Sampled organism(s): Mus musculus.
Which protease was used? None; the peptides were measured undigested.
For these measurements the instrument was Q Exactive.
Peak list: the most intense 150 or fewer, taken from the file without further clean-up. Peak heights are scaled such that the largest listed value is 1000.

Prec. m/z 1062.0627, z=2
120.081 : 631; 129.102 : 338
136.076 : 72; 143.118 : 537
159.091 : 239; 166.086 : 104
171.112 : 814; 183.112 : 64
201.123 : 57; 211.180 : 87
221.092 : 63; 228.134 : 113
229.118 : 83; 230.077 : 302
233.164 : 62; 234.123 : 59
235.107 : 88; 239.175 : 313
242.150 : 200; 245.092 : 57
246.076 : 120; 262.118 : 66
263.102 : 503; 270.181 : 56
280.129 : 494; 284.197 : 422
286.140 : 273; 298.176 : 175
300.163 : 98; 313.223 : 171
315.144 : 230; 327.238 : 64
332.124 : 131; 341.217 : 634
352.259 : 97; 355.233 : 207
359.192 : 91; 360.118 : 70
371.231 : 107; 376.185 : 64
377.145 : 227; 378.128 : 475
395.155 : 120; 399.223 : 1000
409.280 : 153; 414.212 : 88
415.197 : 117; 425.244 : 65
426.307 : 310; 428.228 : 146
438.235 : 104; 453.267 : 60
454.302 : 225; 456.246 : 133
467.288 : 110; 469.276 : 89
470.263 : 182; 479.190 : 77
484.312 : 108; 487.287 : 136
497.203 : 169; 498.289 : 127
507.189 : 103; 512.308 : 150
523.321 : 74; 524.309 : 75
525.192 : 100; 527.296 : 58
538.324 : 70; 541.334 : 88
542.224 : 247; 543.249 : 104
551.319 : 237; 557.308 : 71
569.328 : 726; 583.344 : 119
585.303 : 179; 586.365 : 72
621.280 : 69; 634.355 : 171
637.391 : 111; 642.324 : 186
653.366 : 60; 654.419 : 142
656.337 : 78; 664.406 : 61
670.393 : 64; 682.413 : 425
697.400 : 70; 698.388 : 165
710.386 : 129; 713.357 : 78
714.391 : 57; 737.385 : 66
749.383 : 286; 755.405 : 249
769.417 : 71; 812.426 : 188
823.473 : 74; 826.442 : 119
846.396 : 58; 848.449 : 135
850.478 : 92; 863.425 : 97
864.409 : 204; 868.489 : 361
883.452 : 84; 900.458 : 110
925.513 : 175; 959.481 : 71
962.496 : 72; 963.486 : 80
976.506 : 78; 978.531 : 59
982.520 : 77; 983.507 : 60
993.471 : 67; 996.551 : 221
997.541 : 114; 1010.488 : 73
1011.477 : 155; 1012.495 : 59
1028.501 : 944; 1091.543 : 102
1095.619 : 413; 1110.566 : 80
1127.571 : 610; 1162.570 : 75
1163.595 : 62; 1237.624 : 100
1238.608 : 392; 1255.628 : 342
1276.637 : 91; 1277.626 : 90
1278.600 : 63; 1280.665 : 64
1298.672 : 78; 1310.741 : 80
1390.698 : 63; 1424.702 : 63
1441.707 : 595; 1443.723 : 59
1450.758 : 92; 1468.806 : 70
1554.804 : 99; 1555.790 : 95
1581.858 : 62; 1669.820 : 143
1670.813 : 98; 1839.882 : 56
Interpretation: AVLGLDLWQVKSGTIFDNF (prob. 0.99)
PTMs: none
Monoisotopic mass: 2122.1099 Da
Precursor error: +0.4 ppm
Intensity explained: 61%
Precursor neutral mass: 2122.111 Da
Order taken from the database: A1-V2, K11-S12, G13-T14
Assignments:
* 399.223 = int. LGLD
* 1028.501 = y9
* 171.112 = b2
* 569.328 = b6
* 341.217 = b4
* 120.081 = Imm-F
* 1127.571 = y10
* 1441.707 = y12
* 143.118 = a2
* 263.102 = y2-NH3
* 280.129 = y2
* 378.128 = y3-NH3
* 682.413 = b7
* 284.197 = b3
* 1095.619 = b10
* 1238.608 = y11-NH3
* 868.489 = b8
* 1255.628 = y11
* 426.307 = a5
* 230.077 = int. DN
* 286.140 = int. GLD
* 542.224 = y4
* 159.091 = Imm-W
* 551.319 = b6-H2O
* 315.144 = int. WQ
* 377.145 = y3-H2O
* 454.302 = b5
* 996.551 = b9
* 313.223 = a4
* 1011.477 = y9-NH3
* 428.228 = int. LWQ
* 1669.820 = y14
* 654.419 = a7
* 395.155 = y3
* 415.197 = int. DLW
* 228.134 = int. QV
* 166.086 = y1
* 1237.624 = y11-H2O
* 525.192 = y4-NH3
* 1554.804 = y13
* 1670.813 = y14 iso1
* 850.478 = b8-H2O
* 359.192 = int. SGTI
* 414.212 = int. WQV
* 541.334 = a6
* 229.118 = int. LD
* 1310.741 = b12
* 1010.488 = y9-H2O
* 1468.806 = b14
* 262.118 = y2-H2O
* 376.185 = int. IFD
* 664.406 = b7-H2O
* 978.531 = b9-H2O
* 527.296 = int. LWQV
* 201.123 = int. LD-CO
* 270.181 = int. VLG